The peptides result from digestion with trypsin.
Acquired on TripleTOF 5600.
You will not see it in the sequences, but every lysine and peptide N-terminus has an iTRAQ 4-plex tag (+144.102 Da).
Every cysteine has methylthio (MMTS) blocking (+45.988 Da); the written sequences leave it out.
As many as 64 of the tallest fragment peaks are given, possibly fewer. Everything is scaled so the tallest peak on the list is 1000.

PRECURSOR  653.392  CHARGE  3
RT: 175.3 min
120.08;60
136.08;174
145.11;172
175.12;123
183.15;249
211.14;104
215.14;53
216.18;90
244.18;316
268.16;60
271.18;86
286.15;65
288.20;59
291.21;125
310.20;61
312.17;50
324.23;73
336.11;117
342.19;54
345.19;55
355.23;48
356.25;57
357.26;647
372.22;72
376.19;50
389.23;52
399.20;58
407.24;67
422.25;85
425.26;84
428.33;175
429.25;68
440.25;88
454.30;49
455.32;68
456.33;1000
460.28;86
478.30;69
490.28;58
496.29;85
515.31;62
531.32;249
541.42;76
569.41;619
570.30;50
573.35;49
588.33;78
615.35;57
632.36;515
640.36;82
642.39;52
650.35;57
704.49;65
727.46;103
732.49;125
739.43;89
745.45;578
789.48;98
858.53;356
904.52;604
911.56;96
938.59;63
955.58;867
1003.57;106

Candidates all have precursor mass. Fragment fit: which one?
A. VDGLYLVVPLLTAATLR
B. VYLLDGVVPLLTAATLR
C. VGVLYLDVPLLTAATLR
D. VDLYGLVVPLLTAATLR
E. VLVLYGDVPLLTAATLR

The answer is VLVLYGDVPLLTAATLR, option E. Matched b and y ions by option: 10 for A, 11 for B, 11 for C, 10 for D and 14 for E.

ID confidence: 99%
Labelled peaks:
- 136.08: Y immonium
- 175.12: y1
- 183.15: PL-CO internal
- 211.14: PL internal
- 215.14: LT internal
- 216.18: a1
- 244.18: b1
- 271.18: y2-NH3
- 288.20: y2
- 324.23: PLL internal
- 357.26: b2
- 372.22: y3-NH3
- 428.33: a3
- 456.33: b3
- 460.28: y4
- 478.30: y9^2
- 531.32: y5
- 541.42: a4
- 569.41: b4
- 632.36: y6
- 745.45: y7
- 789.48: b6
- 858.53: y8
- 904.52: b7
- 955.58: y9
- 1003.57: b8